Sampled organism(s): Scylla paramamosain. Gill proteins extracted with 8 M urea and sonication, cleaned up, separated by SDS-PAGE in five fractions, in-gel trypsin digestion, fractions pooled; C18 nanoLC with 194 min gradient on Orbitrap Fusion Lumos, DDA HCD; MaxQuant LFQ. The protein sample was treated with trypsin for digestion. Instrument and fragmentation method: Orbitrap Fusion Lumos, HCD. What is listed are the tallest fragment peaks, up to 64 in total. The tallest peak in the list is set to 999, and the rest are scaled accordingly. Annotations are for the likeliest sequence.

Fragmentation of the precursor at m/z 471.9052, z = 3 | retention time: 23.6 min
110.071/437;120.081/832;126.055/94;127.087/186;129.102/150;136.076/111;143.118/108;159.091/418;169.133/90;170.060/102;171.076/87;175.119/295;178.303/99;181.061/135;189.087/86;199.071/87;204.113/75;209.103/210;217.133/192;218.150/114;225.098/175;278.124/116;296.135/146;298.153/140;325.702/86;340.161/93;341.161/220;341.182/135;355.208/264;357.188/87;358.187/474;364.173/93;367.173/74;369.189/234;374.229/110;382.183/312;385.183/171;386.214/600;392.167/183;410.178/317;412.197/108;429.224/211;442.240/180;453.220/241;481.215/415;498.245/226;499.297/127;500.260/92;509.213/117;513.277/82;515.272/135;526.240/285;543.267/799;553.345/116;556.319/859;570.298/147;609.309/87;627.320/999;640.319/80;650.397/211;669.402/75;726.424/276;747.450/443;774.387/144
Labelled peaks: 627.320 = y7; 120.081 = F immonium; 543.267 = b4; 358.187 = b2; 110.071 = H immonium; 159.091 = W immonium; 526.240 = b4-NH3; 355.208 = y3; 341.161 = b2-NH3; 429.224 = b3; 209.103 = int(HA); 442.240 = y4; 225.098 = int(SH); 129.102 = y1-H2O; 570.298 = y6; 296.135 = int(ASH); 774.387 = y8; 515.272 = a4; 278.124 = int(ASH-H2O); 218.150 = y2; 412.197 = b3-NH3; 609.309 = y7-H2O; 513.277 = y5; 640.319 = b5; 367.173 = int(ASHA)
Possible sequences: {"[Carbamyl]-WKANPFGGASHAK": 0.55, "WK[Carbamyl]ANPFGGASHAK": 0.30}
The fragments leave the site open.
Neutral mass: 1412.694 Da